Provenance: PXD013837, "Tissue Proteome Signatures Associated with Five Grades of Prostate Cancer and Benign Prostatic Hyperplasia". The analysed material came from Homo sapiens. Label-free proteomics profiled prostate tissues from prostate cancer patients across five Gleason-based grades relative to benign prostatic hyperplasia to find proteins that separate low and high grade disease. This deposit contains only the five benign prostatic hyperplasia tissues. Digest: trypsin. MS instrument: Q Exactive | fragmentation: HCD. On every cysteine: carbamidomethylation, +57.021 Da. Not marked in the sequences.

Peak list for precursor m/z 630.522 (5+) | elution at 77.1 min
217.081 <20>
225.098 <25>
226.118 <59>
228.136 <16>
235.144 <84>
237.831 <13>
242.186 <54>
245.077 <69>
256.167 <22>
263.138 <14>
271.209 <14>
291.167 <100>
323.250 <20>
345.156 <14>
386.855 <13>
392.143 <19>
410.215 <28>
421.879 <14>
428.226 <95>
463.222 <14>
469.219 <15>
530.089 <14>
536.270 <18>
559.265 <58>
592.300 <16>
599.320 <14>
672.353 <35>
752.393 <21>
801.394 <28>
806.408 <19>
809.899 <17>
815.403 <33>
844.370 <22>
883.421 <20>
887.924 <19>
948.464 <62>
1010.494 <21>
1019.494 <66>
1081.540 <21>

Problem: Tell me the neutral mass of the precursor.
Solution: (m/z − 1.00728) × 5 = 3147.574 Da.

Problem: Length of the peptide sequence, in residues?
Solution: 27 residues long.

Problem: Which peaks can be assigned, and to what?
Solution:
291.167: y3 +SGK
428.226: y4 +H
559.265: y5 +M
672.353: y6 +L
801.394: y7 +E
948.464: y8 +F
1019.494: y9 +A
752.393: y13++
809.899: y14++ +D
883.421: y15++ +F
806.408: y21+++
242.186: b2 +IK
592.300: b10++
887.924: b15++
410.215: y4-H2O
323.250: b3-H2O
217.081: internal-DE-CO
225.098: internal-HS
228.136: internal-NL
245.077: internal-DE
392.143: internal-DEF
463.222: internal-LSFD

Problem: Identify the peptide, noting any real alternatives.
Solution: IKVDEFVTHNLSFDEINKAFELMHSGK
How sure: 0.99